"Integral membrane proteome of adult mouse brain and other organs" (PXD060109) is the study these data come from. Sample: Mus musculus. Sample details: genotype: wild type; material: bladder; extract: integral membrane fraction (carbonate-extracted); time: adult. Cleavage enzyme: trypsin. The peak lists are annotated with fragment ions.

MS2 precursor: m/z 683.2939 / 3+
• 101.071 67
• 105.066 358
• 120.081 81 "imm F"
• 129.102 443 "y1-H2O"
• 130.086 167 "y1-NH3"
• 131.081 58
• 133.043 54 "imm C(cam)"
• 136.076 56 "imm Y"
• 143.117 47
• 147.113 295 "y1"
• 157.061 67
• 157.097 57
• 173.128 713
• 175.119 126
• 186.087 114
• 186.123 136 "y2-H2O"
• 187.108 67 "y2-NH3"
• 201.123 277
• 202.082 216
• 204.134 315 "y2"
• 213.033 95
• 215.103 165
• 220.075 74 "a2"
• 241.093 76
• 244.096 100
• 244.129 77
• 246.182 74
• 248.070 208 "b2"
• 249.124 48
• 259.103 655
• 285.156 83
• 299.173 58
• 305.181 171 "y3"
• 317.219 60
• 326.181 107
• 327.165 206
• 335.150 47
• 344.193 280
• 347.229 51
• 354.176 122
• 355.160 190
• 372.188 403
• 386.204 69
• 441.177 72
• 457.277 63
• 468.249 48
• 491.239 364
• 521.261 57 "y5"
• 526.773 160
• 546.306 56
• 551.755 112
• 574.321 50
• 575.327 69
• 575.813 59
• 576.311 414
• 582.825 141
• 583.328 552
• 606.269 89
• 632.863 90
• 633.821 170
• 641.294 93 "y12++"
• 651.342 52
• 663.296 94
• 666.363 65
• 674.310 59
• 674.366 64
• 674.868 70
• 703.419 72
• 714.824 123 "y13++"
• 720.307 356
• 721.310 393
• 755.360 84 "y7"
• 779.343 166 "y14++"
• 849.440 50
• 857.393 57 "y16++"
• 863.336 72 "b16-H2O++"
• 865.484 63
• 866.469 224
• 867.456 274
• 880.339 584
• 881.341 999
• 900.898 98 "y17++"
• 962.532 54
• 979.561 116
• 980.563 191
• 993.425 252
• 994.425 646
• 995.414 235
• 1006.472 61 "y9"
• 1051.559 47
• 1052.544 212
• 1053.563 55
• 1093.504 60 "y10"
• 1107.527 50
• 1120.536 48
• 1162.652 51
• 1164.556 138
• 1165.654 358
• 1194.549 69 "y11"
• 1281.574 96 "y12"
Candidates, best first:
1. SC(+57.02)SGVEFSTSGH(+57.02)AYTDTGK	40%
Neutral mass: 2046.860 Da